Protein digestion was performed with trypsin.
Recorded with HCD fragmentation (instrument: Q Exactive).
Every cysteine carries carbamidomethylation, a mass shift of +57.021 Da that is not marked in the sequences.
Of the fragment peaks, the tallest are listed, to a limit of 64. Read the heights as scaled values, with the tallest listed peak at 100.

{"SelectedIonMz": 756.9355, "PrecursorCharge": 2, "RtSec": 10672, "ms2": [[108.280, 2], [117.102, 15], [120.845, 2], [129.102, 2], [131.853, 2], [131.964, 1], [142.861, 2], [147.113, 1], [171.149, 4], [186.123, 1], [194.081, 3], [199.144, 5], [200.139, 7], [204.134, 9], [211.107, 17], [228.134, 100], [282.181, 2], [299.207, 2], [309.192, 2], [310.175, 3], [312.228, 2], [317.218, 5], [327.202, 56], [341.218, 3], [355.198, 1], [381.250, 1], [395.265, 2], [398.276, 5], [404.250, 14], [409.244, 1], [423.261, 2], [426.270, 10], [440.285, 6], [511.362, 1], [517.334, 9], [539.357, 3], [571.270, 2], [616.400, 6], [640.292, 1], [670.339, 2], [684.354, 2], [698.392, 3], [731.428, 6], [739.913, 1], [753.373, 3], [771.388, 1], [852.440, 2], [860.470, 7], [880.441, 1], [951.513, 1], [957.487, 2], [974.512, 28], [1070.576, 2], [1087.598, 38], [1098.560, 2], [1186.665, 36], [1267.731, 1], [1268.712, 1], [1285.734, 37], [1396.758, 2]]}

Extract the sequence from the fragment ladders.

The precursor, m/z 756.9355 with charge state 2+, has neutral mass 1511.856 Da.

y series, read from the C-terminus, starting from water plus a proton (19.018):
y1 147.113: +128.095 = K
y2 204.134: +57.021 = G
y3 317.218: +113.084 = L/I
y4 404.250: +87.032 = S
y5 517.334: +113.084 = L/I
y6 616.400: +99.066 = V
y7 731.428: +115.028 = D
y8 860.470: +129.042 = E
y9 974.512: +114.042 = N
y10 1087.598: +113.086 = L/I
y11 1186.665: +99.067 = V
y12 1285.734: +99.069 = V
Whole peptide (MH+) minus the last y ion: 227.13 = a gap (could be A + R, or L/I + N, or Q + V, in either order)

b ladder as read from the N-terminus, with a proton (1.007) as the base:
b2 228.134: +227.127 = a gap (could be A + R, or L/I + N, or Q + V, in either order)
b3 327.202: +99.068 = V
b4 426.270: +99.068 = V
b5 539.357: +113.087 = L/I

These steps get as far as (227.127 Da)VVLNEDVLSLGK, leaving the gaps open. Read L as L or I.

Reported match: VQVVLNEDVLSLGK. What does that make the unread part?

227.127: VQ, 227.127 by calculation
Total: 1511.856 Da calculated, 1511.856 Da from the precursor.

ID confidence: secure, 99%
Annotation: 228.134 [b2], 327.202 [b3], 1087.598 [y10], 1285.734 [y12], 1186.665 [y11], 974.512 [y9], 211.107 [b2-NH3], 404.250 [y4], 426.270 [b4], 204.134 [y2], 517.334 [y5], 860.470 [y8], 200.139 [a2], 731.428 [y7], 440.285 [internal QVVL], 616.400 [y6], 317.218 [y3], 199.144 [internal VV], 398.276 [a4], 171.149 [internal VV-CO], 539.357 [b5], 310.175 [b3-NH3], 698.392 [y13-H2O++], 309.192 [b3-H2O], 299.207 [a3], 957.487 [y9-NH3], 312.228 [internal VVL], 1070.576 [y10-NH3], 1396.758 [y13-NH3], 129.102 [y1-H2O], 1268.712 [y12-NH3], 186.123 [y2-H2O], 147.113 [y1], 880.441 [b8-NH3], 409.244 [b4-NH3], 511.362 [a5], 1267.731 [y12-H2O]